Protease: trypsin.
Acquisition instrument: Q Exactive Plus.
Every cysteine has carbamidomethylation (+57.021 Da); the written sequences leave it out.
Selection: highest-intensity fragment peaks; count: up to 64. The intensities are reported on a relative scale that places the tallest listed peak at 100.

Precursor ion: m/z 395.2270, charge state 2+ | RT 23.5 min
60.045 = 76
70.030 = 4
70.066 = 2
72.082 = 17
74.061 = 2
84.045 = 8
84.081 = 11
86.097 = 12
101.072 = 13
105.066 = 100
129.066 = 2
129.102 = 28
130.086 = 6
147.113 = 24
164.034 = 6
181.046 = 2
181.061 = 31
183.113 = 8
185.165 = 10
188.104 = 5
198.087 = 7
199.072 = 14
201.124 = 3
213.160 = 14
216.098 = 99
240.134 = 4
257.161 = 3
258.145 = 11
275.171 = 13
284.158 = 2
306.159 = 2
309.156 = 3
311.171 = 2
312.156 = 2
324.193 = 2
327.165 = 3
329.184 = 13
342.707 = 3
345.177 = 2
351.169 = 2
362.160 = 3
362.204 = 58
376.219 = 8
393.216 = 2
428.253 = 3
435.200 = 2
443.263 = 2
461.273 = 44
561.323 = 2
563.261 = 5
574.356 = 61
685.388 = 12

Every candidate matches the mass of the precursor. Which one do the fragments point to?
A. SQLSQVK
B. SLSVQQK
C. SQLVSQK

The answer is C. Matched b and y ions by option: 5 for A, 3 for B and 8 for C.

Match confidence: 99%
Fragment ions:
147.113	y1 +K
275.171	y2 +Q
362.204	y3 +S
461.273	y4 +V
574.356	y5 +L
216.098	b2 +SQ
329.184	b3 +L
428.253	b4 +V
129.102	y1-H2O
130.086	y1-NH3
257.161	y2-H2O
258.145	y2-NH3
345.177	y3-NH3
443.263	y4-H2O
685.388	y6-NH3
342.707	y6-H2O(2+)
198.087	b2-H2O
199.072	b2-NH3
311.171	b3-H2O
312.156	b3-NH3
60.045	a1
188.104	a2
185.165	int. LV-CO
213.160	int. LV
72.082	V immonium
84.045	Q-NH3 immonium
84.081	K-NH3 immonium
86.097	L/I immonium
101.072	Q immonium